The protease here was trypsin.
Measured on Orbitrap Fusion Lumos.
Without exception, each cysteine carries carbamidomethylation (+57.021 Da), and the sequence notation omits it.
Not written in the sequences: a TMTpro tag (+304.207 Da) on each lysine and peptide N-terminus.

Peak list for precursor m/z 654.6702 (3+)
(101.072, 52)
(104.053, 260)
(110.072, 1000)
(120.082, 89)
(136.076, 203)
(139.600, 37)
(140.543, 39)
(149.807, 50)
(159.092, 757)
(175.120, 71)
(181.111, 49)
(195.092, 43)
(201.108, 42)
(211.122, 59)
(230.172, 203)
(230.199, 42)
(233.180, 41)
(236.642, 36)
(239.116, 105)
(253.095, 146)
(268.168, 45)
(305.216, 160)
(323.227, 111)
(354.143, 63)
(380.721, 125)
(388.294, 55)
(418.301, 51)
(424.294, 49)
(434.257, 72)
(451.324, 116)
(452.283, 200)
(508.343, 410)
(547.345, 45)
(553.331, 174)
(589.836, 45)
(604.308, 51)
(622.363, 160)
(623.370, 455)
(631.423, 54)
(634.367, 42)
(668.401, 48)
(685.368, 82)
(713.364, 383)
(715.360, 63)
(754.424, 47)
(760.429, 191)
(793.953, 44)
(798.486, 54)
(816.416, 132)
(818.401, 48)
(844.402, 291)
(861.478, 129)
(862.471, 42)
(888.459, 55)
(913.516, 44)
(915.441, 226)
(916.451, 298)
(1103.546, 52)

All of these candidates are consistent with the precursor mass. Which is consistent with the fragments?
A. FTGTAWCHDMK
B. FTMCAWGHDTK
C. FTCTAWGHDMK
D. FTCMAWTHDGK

D, that is, FTCMAWTHDGK. Counting the matched b and y ions gives 3 for A, 6 for B, 4 for C and 11 for D.

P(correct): 0.99
Peak assignments: {"104.05": "immonium M", "110.07": "immonium H", "120.08": "immonium F", "159.09": "immonium W", "239.12": "TH internal", "253.10": "HD internal", "305.22": "intact tag", "354.14": "THD internal", "380.72": "y4(2+)", "424.29": "a1", "451.32": "y1", "452.28": "b1", "508.34": "y2", "553.33": "b2", "623.37": "y3", "685.37": "a3", "713.36": "b3", "760.43": "y4", "844.40": "b4", "861.48": "y5", "915.44": "b5"}